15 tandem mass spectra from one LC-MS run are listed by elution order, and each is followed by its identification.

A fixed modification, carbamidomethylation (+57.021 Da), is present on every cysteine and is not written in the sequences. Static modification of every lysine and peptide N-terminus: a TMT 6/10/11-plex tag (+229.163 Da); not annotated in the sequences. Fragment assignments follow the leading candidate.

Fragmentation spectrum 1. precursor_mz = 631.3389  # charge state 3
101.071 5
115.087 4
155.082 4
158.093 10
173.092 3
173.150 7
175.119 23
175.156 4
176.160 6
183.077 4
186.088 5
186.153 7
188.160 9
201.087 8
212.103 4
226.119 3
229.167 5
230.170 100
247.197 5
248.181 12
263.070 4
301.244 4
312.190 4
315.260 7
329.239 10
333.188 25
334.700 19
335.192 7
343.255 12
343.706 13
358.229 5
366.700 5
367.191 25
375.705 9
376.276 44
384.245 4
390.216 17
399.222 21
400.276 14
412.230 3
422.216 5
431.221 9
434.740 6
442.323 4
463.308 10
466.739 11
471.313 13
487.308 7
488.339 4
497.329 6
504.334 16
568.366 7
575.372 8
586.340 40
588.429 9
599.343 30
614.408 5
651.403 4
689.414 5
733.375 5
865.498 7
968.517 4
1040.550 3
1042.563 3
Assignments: 376.276 (y1 +K), 504.334 (y2 +Q), 575.372 (y3 +A), 689.414 (y4 +N), 329.239 (b1 +V), 400.276 (b2 +A), 471.313 (b3 +A), 586.340 (b4 +D), 733.375 (b5 +M(+15.99)), 487.308 (y2-NH3), 301.244 (a1), 101.071 (Imm-Q), 230.170 (whole tag)
Rank 1: VAADM(+15.99)QAAEANAQK [99%]
Error: +3.9 ppm; Share of listed intensity explained: 39%; Protein's organism: Emiliania huxleyi; Residues whose order the peaks leave open: Q6-A10

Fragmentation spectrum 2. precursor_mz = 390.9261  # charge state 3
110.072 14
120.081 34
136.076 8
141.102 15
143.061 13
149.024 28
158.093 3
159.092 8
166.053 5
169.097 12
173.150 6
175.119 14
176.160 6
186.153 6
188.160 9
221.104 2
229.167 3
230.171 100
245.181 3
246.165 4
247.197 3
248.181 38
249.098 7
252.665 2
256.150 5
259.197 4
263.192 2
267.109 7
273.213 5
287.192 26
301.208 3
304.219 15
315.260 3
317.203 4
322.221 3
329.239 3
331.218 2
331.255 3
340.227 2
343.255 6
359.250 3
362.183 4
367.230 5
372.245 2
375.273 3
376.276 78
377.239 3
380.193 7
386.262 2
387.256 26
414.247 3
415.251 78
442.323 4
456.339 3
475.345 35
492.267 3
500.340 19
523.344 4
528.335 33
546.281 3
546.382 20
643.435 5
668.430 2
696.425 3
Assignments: 376.276 (y1 +K), 475.345 (y2 +V), 546.382 (y3 +A), 643.435 (y4 +P), 322.221 (y4^2+), 287.192 (b1 +G), 415.251 (b2 +Q), 528.335 (b3 +L), 696.425 (b5 +PA), 359.250 (y1-NH3), 259.197 (a1), 387.256 (a2), 500.340 (a3), 668.430 (a5), 141.102 (int(PA-CO)), 169.097 (int(PA)), 230.171 (whole tag)
Rank 1: GQLPAVK [99%]
Error: +2.3 ppm; Share of listed intensity explained: 59%; Residues whose order the peaks leave open: none

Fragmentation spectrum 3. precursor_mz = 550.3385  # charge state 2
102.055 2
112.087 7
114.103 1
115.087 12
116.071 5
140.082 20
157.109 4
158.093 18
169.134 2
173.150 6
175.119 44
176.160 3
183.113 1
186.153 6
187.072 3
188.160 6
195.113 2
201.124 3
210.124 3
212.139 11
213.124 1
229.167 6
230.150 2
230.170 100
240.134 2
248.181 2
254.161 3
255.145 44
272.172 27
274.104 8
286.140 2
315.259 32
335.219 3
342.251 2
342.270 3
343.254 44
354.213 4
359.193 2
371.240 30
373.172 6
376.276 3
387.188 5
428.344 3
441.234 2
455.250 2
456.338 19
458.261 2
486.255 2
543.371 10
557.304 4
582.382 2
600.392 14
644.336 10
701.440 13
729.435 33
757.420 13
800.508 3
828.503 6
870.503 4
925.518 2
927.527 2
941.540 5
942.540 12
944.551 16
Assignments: 175.119 (y1 +R), 272.172 (y2 +P), 371.240 (y3 +V), 557.304 (y5 +GE), 644.336 (y6 +S), 757.420 (y7 +I), 343.254 (b1 +I), 456.338 (b2 +I), 543.371 (b3 +S), 600.392 (b4 +G), 729.435 (b5 +E), 828.503 (b6 +V), 157.109 (y1-H2O), 158.093 (y1-NH3), 254.161 (y2-H2O), 255.145 (y2-NH3), 354.213 (y3-NH3), 582.382 (b4-H2O), 315.259 (a1), 428.344 (a2), 701.440 (a5), 800.508 (a6), 183.113 (int(IS-H2O)), 187.072 (int(GE)), 201.124 (int(IS)), 274.104 (int(SGE)), 286.140 (int(GEV)), 373.172 (int(SGEV)), 387.188 (int(ISGE)), 102.055 (Imm-E), 112.087 (Imm-R-NH3), 230.170 (whole tag)
Rank 1: IISGEVPR [99%]
Error: +2.2 ppm; Share of listed intensity explained: 77%; Residues whose order the peaks leave open: none

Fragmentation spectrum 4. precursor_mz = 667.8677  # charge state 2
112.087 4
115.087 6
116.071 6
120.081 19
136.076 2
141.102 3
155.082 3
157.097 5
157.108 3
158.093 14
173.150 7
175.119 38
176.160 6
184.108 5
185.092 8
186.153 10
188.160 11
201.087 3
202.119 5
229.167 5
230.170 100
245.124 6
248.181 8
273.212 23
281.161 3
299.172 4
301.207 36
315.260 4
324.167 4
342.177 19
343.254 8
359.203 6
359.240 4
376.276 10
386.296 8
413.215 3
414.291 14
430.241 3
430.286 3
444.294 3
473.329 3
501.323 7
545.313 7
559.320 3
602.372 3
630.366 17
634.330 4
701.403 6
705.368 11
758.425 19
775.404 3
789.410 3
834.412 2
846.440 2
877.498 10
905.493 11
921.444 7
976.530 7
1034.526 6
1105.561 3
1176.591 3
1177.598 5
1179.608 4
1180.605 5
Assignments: 175.119 (y1 +R), 359.203 (y3 +PS), 430.241 (y4 +A), 634.330 (y6 +GF), 705.368 (y7 +A), 834.412 (y8 +E), 921.444 (y9 +S), 1034.526 (y10 +L), 301.207 (b1 +A), 414.291 (b2 +L), 501.323 (b3 +S), 630.366 (b4 +E), 701.403 (b5 +A), 758.425 (b6 +G), 905.493 (b7 +F), 976.530 (b8 +A), 157.108 (y1-H2O), 158.093 (y1-NH3), 245.124 (y2-NH3), 342.177 (y3-NH3), 413.215 (y4-NH3), 273.212 (a1), 386.296 (a2), 473.329 (a3), 602.372 (a4), 877.498 (a7), 157.097 (int(PS-CO)), 185.092 (int(PS)), 201.087 (int(EA)), 112.087 (Imm-R-NH3), 120.081 (Imm-F), 230.170 (whole tag)
Rank 1: ALSEAGFAPSR [99%]
Error: +1.2 ppm; Share of listed intensity explained: 74%; Residues whose order the peaks leave open: P9-S10

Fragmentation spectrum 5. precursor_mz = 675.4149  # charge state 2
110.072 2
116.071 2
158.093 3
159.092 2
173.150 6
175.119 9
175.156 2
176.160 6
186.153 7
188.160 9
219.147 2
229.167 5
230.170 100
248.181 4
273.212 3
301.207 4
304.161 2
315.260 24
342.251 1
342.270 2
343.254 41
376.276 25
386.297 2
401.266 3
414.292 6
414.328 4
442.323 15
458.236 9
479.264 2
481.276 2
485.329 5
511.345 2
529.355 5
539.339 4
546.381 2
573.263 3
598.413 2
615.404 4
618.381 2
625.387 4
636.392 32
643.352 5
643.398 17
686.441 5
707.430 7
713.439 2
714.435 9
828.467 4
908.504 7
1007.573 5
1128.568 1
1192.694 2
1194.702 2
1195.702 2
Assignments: 376.276 (y1 +K), 539.339 (y2 +Y), 636.392 (y3 +P), 707.430 (y4 +A), 908.504 (y6 +SN), 1007.573 (y7 +V), 343.254 (b1 +L), 442.323 (b2 +V), 529.355 (b3 +S), 643.398 (b4 +N), 714.435 (b5 +A), 618.381 (y3-H2O), 511.345 (b3-H2O), 625.387 (b4-H2O), 315.260 (a1), 414.328 (a2), 615.404 (a4), 686.441 (a5), 230.170 (whole tag)
Rank 1: LVSNAPYK [99%]
Error: +2.4 ppm; Share of listed intensity explained: 72%; Residues whose order the peaks leave open: none

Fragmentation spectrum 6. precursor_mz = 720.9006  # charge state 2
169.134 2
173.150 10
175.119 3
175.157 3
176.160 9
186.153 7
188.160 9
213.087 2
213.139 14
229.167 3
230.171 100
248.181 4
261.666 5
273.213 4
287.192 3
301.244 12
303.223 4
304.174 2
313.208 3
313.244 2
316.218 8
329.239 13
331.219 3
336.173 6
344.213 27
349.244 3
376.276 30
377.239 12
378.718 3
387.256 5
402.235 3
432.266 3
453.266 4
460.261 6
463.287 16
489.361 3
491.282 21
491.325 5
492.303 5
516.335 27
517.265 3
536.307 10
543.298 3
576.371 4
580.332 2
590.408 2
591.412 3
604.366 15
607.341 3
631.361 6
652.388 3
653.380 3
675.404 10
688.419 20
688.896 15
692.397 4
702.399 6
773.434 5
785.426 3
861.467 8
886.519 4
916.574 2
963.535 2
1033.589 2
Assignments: 376.276 (y1 +K), 580.332 (y3 +GM(+15.99)), 344.213 (b1 +N), 491.282 (b2 +F), 604.366 (b3 +L), 675.404 (b4 +A), 861.467 (b6 +AD), 516.335 (y3-CH4SO), 631.361 (y4-CH4SO), 702.399 (y5-CH4SO), 773.434 (y6-CH4SO), 886.519 (y7-CH4SO), 1033.589 (y8-CH4SO), 316.218 (a1), 463.287 (a2), 576.371 (a3), 688.896 (p-CH4SO^2+), 230.171 (whole tag)
Rank 1: NFLAADGM(+15.99)K [99%]
Error: +1.3 ppm; Share of listed intensity explained: 56%; Residues whose order the peaks leave open: A5-D6, G7-M8

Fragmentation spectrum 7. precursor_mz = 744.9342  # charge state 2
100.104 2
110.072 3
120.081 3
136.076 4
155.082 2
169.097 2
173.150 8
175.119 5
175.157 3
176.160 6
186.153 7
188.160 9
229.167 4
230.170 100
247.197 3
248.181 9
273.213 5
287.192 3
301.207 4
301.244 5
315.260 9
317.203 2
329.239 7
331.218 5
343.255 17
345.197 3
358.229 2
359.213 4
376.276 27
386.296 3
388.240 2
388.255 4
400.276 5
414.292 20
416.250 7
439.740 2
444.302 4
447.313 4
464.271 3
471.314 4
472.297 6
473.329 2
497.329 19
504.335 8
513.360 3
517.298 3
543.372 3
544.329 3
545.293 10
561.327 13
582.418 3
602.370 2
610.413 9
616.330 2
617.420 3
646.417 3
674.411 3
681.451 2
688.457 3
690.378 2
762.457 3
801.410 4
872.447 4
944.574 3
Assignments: 376.276 (y1 +K), 447.313 (y2 +A), 504.335 (y3 +G), 617.420 (y4 +L), 688.457 (y5 +A), 944.574 (y8 +AGQ), 416.250 (b1 +W), 545.293 (b2 +E), 616.330 (b3 +A), 801.410 (b5 +GQ), 872.447 (b6 +A), 388.255 (a1), 517.298 (a2), 230.170 (whole tag)
Rank 1: WEAGQALGAK [99%]
Error: +2.4 ppm; Share of listed intensity explained: 42%; Residues whose order the peaks leave open: G4-Q5

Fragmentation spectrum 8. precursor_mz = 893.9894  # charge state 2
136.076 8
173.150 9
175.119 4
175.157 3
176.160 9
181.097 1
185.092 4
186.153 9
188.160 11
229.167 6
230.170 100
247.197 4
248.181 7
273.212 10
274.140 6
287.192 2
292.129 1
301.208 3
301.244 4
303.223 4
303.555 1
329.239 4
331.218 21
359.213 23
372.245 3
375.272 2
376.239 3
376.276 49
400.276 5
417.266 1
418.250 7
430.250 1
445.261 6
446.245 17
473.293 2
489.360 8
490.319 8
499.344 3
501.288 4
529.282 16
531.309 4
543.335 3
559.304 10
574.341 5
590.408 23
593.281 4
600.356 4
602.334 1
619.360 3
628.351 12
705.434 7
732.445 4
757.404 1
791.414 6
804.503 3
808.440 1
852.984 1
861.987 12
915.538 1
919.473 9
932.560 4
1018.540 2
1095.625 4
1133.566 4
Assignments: 376.276 (y1 +K), 489.360 (y2 +L), 590.408 (y3 +T), 705.434 (y4 +D), 804.503 (y5 +V), 932.560 (y6 +Q), 1095.625 (y7 +Y), 359.213 (b1 +E), 446.245 (b2 +S), 593.281 (b3 +M(+15.99)), 915.538 (y6-NH3), 529.282 (b3-CH4SO), 628.351 (b4-CH4SO), 791.414 (b5-CH4SO), 919.473 (b6-CH4SO), 1018.540 (b7-CH4SO), 1133.566 (b8-CH4SO), 331.218 (a1), 418.250 (a2), 861.987 (p-CH4SO^2+), 136.076 (Imm-Y), 230.170 (whole tag)
Rank 1: ESM(+15.99)VYQVDTLK [99%]
Error: +3.0 ppm; Share of listed intensity explained: 65%; Residues whose order the peaks leave open: none
Further peaks fit a co-eluting peptide: TNNPTVTVLENK (2+), giving 445.261 (b2), 490.319 (y2), 559.304 (b3), 619.360 (y3), 732.445 (y4), 757.404 (b5)

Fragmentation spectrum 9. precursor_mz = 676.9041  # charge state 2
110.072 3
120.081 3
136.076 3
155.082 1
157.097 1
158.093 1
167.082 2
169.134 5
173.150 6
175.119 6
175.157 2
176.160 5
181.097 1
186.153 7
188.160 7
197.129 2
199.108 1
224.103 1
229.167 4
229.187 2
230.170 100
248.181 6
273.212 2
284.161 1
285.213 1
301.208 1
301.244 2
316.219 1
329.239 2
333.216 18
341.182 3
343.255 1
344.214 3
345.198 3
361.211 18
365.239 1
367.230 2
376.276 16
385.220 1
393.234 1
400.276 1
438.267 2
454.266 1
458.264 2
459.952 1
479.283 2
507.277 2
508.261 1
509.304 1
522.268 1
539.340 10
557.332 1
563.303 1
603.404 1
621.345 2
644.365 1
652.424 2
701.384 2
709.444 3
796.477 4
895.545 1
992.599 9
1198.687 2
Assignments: 376.276 (y1 +K), 539.340 (y2 +Y), 652.424 (y3 +I), 709.444 (y4 +G), 796.477 (y5 +S), 895.545 (y6 +V), 992.599 (y7 +P), 361.211 (b1 +M), 458.264 (b2 +P), 557.332 (b3 +V), 644.365 (b4 +S), 701.384 (b5 +G), 333.216 (a1), 284.161 (int(PVS)), 341.182 (int(PVSG)), 454.266 (int(PVSGI)), 136.076 (Imm-Y), 230.170 (whole tag)
Rank 1: MPVSGIYK [99%]
Error: -0.2 ppm; Share of listed intensity explained: 64%; Residues whose order the peaks leave open: none

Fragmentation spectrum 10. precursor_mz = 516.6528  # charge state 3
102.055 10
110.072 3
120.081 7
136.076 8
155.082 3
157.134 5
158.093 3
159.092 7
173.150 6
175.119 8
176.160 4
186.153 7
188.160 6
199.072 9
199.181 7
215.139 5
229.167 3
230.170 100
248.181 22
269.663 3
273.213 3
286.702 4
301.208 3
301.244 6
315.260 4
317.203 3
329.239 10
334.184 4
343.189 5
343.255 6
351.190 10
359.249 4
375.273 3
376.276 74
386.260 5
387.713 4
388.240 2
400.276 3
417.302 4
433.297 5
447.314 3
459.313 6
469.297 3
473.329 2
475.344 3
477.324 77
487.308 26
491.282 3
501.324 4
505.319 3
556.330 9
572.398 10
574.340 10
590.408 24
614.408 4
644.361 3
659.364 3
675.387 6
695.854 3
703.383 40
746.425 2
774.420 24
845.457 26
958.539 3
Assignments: 376.276 (y1 +K), 477.324 (y2 +T), 590.408 (y3 +L), 329.239 (b1 +V), 386.260 (b2 +G), 487.308 (b3 +T), 574.340 (b4 +S), 703.383 (b5 +E), 774.420 (b6 +A), 845.457 (b7 +A), 958.539 (b8 +L), 359.249 (y1-NH3), 572.398 (y3-H2O), 286.702 (y3-H2O^2+), 469.297 (b3-H2O), 556.330 (b4-H2O), 301.244 (a1), 459.313 (a3), 675.387 (a5), 746.425 (a6), 215.139 (int(LT)), 102.055 (Imm-E), 230.170 (whole tag)
Rank 1: VGTSEAALLTK [99%]
Error: +1.9 ppm; Share of listed intensity explained: 71%; Protein's organism: Emiliania huxleyi; Residues whose order the peaks leave open: none

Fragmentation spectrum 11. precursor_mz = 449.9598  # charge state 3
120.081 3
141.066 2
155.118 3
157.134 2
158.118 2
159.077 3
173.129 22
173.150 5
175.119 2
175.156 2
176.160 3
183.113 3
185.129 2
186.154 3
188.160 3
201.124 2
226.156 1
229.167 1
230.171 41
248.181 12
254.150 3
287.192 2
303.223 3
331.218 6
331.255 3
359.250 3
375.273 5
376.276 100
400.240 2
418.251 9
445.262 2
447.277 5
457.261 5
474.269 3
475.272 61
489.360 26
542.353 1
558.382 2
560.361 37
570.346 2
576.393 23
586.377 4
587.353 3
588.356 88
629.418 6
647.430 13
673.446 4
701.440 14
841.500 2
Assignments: 376.276 (y1 +K), 489.360 (y2 +L), 576.393 (y3 +S), 647.430 (y4 +A), 331.218 (b1 +T), 418.251 (b2 +S), 475.272 (b3 +G), 588.356 (b4 +L), 701.440 (b5 +I), 359.250 (y1-NH3), 558.382 (y3-H2O), 629.418 (y4-H2O), 400.240 (b2-H2O), 457.261 (b3-H2O), 570.346 (b4-H2O), 841.500 (b7-H2O), 303.223 (a1), 447.277 (a3), 560.361 (a4), 673.446 (a5), 141.066 (int(AS-H2O)), 157.134 (int(IA-CO)), 159.077 (int(AS)), 173.129 (int(SL-CO)), 183.113 (int(SL-H2O)), 185.129 (int(IA)), 201.124 (int(SL)), 230.171 (whole tag)
Rank 1: TSGLIASLK [99%]
Error: +2.7 ppm; Share of listed intensity explained: 88%; Residues whose order the peaks leave open: none

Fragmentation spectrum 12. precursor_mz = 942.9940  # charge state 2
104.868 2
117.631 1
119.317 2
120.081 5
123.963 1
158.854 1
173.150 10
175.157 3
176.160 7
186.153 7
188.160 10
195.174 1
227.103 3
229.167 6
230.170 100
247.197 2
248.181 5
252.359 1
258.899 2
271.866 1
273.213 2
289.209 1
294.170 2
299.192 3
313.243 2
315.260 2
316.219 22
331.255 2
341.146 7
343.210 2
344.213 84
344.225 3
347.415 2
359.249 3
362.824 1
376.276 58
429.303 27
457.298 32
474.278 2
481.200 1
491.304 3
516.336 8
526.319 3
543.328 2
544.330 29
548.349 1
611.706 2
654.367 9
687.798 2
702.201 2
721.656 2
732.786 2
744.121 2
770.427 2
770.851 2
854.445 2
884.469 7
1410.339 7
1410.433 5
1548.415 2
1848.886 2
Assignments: 376.276 (y1 +K), 491.304 (y2 +D), 654.367 (y3 +Y), 854.445 (y5 +AE), 344.213 (b1 +N), 457.298 (b2 +L), 544.330 (b3 +S), 770.427 (b5 +PE), 884.469 (b6 +N), 359.249 (y1-NH3), 474.278 (y2-NH3), 526.319 (b3-H2O), 316.219 (a1), 429.303 (a2), 516.336 (a3), 227.103 (int(PE)), 341.146 (int(PEN)), 120.081 (Imm-F), 230.170 (whole tag)
Rank 1: NLSPENFAEYDK [99%]
Error: +3.4 ppm; Share of listed intensity explained: 78%; Residues whose order the peaks leave open: P4-E5, A8-E9

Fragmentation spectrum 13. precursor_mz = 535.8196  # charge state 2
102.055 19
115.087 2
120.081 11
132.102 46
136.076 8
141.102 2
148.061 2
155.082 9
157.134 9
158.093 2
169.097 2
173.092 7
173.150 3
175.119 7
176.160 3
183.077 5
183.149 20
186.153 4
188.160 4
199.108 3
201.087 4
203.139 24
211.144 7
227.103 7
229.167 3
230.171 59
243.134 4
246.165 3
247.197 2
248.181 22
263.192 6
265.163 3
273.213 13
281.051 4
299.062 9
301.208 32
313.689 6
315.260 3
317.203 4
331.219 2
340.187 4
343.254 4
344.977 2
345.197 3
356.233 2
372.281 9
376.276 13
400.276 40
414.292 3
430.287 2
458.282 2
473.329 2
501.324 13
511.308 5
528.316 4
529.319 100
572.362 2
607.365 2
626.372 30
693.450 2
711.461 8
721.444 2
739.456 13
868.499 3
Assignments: 132.102 (y1 +L), 203.139 (y2 +A), 301.208 (b1 +A), 400.276 (b2 +V), 529.319 (b3 +E), 626.372 (b4 +P), 739.456 (b5 +I), 868.499 (b6 +E), 511.308 (b3-H2O), 721.444 (b5-H2O), 273.213 (a1), 372.281 (a2), 501.324 (a3), 711.461 (a5), 173.092 (int(EA-CO)), 183.077 (int(EA-H2O)), 183.149 (int(PI-CO)), 199.108 (int(EP-CO)), 201.087 (int(EA)), 211.144 (int(PI)), 227.103 (int(EP)), 243.134 (int(IE)), 340.187 (int(EPI)), 102.055 (Imm-E), 230.171 (whole tag)
Rank 1: AVEPIEAL [99%]
Error: +2.3 ppm; Share of listed intensity explained: 73%; Residues whose order the peaks leave open: none

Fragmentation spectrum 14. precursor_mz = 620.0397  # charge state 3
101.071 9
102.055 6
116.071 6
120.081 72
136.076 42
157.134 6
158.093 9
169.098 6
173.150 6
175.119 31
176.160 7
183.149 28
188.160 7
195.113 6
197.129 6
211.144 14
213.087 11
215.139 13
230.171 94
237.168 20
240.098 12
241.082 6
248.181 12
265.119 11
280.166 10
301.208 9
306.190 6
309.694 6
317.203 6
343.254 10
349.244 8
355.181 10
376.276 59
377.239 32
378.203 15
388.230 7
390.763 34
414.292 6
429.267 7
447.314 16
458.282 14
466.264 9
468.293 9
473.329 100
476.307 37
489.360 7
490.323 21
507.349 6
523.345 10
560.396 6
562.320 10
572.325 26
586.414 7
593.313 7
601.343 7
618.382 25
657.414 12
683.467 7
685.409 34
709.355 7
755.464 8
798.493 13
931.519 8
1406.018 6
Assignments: 376.276 (y1 +K), 473.329 (y2 +P), 237.168 (y2^2+), 586.414 (y3 +L), 683.467 (y4 +P), 390.763 (y5^2+ +P), 377.239 (b1 +F), 490.323 (b2 +L), 618.382 (b3 +Q), 931.519 (b6 +QQG), 349.244 (a1), 101.071 (Imm-Q), 120.081 (Imm-F), 230.171 (whole tag)
Rank 1: FLQQQGFPPLPK [99%]
Error: +2.9 ppm; Share of listed intensity explained: 46%; Residues whose order the peaks leave open: Q4-G6

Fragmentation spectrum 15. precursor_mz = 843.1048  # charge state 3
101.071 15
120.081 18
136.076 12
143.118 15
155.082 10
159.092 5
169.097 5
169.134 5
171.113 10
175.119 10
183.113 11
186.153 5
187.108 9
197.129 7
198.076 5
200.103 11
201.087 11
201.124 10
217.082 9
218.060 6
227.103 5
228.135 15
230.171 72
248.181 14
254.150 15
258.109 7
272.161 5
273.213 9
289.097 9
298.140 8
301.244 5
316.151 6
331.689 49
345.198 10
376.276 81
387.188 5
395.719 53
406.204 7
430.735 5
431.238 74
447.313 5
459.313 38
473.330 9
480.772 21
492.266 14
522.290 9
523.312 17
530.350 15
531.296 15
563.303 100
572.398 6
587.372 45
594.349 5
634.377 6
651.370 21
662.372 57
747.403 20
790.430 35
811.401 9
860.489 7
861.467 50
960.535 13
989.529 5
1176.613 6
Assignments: 376.276 (y1 +K), 523.312 (y2 +M(+15.99)), 594.349 (y3 +A), 651.370 (y4 +G), 811.401 (y5 +C), 406.204 (y5^2+), 345.198 (b1 +D), 492.266 (b2 +F), 563.303 (b3 +A), 662.372 (b4 +V), 790.430 (b5 +Q), 861.467 (b6 +A), 960.535 (b7 +V), 1176.613 (b9 +TD), 459.313 (y2-CH4SO), 530.350 (y3-CH4SO), 587.372 (y4-CH4SO), 747.403 (y5-CH4SO), 860.489 (y6-CH4SO), 989.529 (y7-CH4SO), 634.377 (a4), 200.103 (int(AGA)), 228.135 (int(VAG)), 254.150 (int(AVT-H2O)), 258.109 (int(GAE)), 272.161 (int(AVT)), 289.097 (int(CGA)), 298.140 (int(VTD-H2O)), 316.151 (int(VTD)), 387.188 (int(AVTD)), 101.071 (Imm-Q), 120.081 (Imm-F), 230.171 (whole tag)
Rank 1: DFAVQAVTDVAGAELCGAM(+15.99)K [99%]
Error: +2.4 ppm; Share of listed intensity explained: 64%; Residues whose order the peaks leave open: T8-D9, V10-L15

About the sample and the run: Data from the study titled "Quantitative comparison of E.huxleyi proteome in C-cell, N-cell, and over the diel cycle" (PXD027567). The sample analysed here came from Emiliania huxleyi. The sample was digested using trypsin. Measured on Q Exactive HF (HCD).